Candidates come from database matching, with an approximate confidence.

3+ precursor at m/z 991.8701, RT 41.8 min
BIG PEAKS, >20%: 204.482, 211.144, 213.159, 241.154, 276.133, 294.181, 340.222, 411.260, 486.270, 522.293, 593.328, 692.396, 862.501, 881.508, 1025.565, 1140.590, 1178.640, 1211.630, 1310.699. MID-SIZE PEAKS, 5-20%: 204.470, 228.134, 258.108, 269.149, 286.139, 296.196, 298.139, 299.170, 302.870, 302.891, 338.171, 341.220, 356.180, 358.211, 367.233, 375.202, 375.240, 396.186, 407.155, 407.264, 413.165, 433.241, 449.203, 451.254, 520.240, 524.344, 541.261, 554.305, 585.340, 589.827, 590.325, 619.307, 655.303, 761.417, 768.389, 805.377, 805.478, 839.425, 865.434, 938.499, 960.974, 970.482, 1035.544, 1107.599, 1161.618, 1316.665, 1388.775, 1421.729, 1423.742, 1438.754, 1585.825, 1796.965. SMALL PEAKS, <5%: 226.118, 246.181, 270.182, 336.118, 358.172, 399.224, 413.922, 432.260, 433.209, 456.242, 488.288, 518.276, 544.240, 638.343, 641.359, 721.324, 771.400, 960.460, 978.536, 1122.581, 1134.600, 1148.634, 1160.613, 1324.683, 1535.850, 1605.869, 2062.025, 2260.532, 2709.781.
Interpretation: [+26.0157]-TIVAINKDPEAPIFQVADYGIVADLFK, probability 0.90
Mass error: -0.5 ppm
Matched intensity: 70%
Bond coverage: 20 of 26
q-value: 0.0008
Precursor neutral mass: 2972.588 Da
Residues whose order the peaks leave open: T1-I2, N6-D8, P9-E10, P12-I13, F26-K27
Fragment assignments:
211.144 → int. PI
213.159 → a2
228.134 → int. IN
241.154 → b2
270.182 → int. GIV
276.133 → int. FQ
286.139 → int. VAD
294.181 → y2
298.139 → int. PEA
299.170 → int. AIN
336.118 → int. DYG
340.222 → b3
341.220 → int. GIVA
358.172 → int. NKD
358.211 → int. PIF
375.202 → int. FQV
399.224 → int. IVAD
407.155 → int. ADYG
407.264 → y3
411.260 → b4
413.165 → int. DPEA
433.241 → int. YGIV
449.203 → int. VADY
486.270 → int. PIFQ
488.288 → int. IFQV
522.293 → y4
524.344 → b5
554.305 → b10^2
585.340 → int. PIFQV
589.827 → b11^2
593.328 → y5
692.396 → y6
805.478 → y7
862.501 → y8
881.508 → b8
1025.565 → y9
1107.599 → b10
1122.581 → y10-H2O
1140.590 → y10
1161.618 → b11-NH3
1178.640 → b11
1211.630 → y11
1310.699 → y12
1388.775 → b13
1421.729 → y13-NH3
1438.754 → y13
1535.850 → b14
1585.825 → y14

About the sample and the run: The material is from Mus musculus. Experimental condition: genotype: wild type; treatment: IgG control pull-down. Enzymatic digestion was performed using trypsin. The spectra come from Q Exactive, and fragmentation was by HCD.